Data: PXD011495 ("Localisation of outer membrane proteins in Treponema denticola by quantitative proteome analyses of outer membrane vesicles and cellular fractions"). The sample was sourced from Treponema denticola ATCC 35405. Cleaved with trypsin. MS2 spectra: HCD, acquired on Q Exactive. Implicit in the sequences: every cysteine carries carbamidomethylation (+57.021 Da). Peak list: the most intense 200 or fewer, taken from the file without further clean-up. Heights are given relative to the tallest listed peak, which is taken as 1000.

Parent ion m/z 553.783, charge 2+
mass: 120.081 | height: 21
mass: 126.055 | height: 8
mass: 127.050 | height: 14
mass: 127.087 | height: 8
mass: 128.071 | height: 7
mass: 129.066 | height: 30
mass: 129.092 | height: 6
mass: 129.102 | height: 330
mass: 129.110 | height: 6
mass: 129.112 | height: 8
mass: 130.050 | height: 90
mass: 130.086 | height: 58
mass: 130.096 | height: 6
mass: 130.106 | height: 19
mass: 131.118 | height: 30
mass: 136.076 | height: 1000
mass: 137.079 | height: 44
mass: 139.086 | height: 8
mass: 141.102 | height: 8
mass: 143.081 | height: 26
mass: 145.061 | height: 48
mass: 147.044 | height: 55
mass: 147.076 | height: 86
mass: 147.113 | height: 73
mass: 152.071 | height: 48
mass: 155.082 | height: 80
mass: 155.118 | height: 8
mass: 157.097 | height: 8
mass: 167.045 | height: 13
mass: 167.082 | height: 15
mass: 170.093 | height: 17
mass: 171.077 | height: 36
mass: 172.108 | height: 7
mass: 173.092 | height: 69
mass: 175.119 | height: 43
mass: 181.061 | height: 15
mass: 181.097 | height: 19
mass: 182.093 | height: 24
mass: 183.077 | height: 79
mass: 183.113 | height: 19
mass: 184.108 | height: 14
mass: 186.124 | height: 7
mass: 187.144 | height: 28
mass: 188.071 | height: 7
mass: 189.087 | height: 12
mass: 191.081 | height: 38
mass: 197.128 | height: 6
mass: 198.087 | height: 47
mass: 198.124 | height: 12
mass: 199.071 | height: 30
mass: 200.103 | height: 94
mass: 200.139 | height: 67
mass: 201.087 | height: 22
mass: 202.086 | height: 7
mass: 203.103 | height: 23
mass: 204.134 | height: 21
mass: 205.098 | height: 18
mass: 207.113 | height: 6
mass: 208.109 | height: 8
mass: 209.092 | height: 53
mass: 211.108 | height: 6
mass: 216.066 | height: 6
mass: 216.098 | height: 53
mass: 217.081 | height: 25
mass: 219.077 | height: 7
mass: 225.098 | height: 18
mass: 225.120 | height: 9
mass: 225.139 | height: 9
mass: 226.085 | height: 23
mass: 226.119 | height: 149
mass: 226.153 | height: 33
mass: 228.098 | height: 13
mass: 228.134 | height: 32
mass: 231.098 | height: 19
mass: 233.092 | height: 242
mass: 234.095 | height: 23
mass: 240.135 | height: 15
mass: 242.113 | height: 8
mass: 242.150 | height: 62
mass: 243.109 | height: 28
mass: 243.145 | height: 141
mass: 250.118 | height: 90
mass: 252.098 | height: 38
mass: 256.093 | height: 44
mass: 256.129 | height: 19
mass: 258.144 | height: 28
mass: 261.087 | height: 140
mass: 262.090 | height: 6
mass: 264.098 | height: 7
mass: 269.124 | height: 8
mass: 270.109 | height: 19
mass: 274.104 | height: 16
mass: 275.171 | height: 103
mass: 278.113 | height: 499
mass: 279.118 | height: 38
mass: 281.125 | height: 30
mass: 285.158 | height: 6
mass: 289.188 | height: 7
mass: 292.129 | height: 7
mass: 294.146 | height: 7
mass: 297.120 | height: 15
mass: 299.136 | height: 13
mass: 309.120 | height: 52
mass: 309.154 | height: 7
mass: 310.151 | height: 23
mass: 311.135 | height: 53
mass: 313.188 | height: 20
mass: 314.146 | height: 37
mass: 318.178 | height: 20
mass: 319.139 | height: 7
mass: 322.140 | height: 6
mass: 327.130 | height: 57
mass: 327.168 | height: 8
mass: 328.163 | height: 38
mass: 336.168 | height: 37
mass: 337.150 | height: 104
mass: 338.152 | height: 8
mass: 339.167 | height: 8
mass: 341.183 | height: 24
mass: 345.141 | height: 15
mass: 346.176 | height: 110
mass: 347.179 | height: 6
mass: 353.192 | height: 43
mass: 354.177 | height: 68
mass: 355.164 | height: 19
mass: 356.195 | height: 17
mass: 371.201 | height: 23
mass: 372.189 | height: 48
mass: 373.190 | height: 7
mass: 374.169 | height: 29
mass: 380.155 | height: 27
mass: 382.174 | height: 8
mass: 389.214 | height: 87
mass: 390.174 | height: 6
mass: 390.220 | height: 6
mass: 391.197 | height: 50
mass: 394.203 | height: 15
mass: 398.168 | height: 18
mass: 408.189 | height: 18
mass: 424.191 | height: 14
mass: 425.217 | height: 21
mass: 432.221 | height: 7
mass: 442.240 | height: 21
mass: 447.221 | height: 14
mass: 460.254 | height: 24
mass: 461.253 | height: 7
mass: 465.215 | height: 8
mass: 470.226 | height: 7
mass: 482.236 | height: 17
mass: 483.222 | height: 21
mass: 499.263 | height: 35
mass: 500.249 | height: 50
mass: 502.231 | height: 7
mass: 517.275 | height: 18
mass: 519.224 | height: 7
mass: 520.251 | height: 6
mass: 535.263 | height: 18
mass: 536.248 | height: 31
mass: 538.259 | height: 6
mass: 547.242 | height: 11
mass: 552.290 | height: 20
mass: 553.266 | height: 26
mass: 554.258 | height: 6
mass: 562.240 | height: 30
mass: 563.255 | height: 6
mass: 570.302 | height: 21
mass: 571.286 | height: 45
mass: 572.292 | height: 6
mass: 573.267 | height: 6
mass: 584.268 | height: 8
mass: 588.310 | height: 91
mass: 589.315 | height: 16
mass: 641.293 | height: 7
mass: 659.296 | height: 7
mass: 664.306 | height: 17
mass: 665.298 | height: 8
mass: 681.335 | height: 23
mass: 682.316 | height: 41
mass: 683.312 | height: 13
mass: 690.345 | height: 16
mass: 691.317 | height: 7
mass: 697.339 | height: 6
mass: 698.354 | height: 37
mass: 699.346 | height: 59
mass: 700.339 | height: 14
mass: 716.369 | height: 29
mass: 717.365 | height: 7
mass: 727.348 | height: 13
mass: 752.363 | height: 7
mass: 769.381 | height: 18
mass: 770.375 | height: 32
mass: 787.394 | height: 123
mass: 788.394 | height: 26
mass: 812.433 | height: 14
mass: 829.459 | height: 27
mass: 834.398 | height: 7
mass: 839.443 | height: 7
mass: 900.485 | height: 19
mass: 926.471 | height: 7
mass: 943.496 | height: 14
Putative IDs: {"YNIQAQNKQ": 0.99}
Share of listed intensity explained: 46%
Protein match: Adenylate cyclase, putative (TDE_1986, Q73L79)
Organism: Treponema denticola
Residues the ladder does not order: none
Fragment assignments: imm(Y) at 136.076; b(2) at 278.113; int(NK) at 243.145; b(2)-NH3 at 261.087; y(2) at 275.171; int(QA) at 200.103; y(5) at 588.310; y(1)-NH3 at 130.050; a(2) at 250.118; y(3) at 389.214; y(1) at 147.076; int(NI-CO) at 200.139; int(IQ) at 242.150; y(6)-NH3 at 699.346; b(3) at 391.197; y(4)-NH3 at 500.249; y(3)-NH3 at 372.189; y(5)-NH3 at 571.286; imm(Y) M+1 at 137.079; int(QAQ) at 328.163; b(2) M+1 at 279.118; int(AQN) at 314.146; y(4)-H2O at 499.263; int(NI) at 228.134; y(1)-H2O at 129.066; y(6) at 716.369; b(3)-NH3 at 374.169; y(2)-NH3 at 258.144; int(QN) at 243.109; y(7) at 829.459; y(3)-H2O at 371.201; int(AQNK) at 442.240; int(IQA) at 313.188; y(4) at 517.275; int(NIQ) at 356.195; y(5) M+1 at 589.315; y(7)-NH3 at 812.433; b(6)-H2O at 700.339; y(8) at 943.496; y(3)-NH3 M+1 at 373.190; int(QA-CO) at 172.108; b(4)-NH3 at 502.231; y(8)-NH3 at 926.471; y(5)-NH3 M+1 at 572.292; b(5)-NH3 at 573.267; b(2)-NH3 M+1 at 262.090; y(3) M+1 at 390.220
Apparently also in the isolation window: EASGAAGSELPKDENGK (3+), giving y(1) at 147.113; b(2) at 201.087; y(2) at 204.134; y(3) at 318.178; b(4) at 345.141; y(4) at 447.221; y(6) at 690.345; y(7) at 787.394